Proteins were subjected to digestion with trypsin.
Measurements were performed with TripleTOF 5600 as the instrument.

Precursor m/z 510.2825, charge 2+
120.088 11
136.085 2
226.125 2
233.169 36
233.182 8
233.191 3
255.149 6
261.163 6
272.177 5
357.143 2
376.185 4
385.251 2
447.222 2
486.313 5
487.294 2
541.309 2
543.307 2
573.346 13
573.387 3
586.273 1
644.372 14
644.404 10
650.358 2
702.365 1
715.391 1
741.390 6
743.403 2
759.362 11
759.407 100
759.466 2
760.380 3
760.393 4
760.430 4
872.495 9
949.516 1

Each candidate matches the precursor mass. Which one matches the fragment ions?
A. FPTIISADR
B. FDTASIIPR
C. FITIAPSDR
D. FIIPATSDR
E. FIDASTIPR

The answer is FIDASTIPR, option E.

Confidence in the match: 99%
Assigned peaks: y7 at 759.41, a2 at 233.17, y6 at 644.37, y5 at 573.35, y8 at 872.50, y7-H2O at 741.39, y2-NH3 at 255.15, b2 at 261.16, y2 at 272.18, y4 at 486.31, b3 at 376.19, b4 at 447.22, y3 at 385.25